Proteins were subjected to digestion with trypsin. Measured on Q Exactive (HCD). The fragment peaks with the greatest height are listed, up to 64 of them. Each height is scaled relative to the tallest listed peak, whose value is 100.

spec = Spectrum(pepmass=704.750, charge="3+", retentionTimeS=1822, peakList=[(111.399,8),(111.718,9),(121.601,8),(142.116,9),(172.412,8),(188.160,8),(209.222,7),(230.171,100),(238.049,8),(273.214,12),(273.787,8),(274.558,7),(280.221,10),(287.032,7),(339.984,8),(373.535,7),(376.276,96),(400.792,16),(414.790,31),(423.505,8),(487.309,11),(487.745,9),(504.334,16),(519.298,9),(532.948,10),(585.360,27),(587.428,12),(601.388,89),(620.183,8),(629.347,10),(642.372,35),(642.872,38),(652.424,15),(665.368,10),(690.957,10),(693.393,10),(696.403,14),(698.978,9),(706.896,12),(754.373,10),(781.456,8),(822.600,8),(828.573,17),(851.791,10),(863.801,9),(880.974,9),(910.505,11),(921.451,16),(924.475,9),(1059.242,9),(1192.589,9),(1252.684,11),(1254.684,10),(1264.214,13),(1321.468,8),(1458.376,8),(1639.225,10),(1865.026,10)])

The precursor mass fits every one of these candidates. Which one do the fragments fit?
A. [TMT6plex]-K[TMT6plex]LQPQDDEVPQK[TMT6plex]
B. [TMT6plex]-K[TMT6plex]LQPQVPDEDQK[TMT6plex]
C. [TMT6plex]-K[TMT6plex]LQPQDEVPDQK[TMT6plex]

The answer is A.

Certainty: very high, 99%
Peak assignments: {"230.171": "intact tag", "376.276": "y1", "414.790": "b3^2", "487.309": "y2-17", "504.334": "y2", "587.428": "b1", "601.388": "y3", "642.372": "b7^2", "642.872": "b7^2 13C", "706.896": "b8^2", "828.573": "b3"}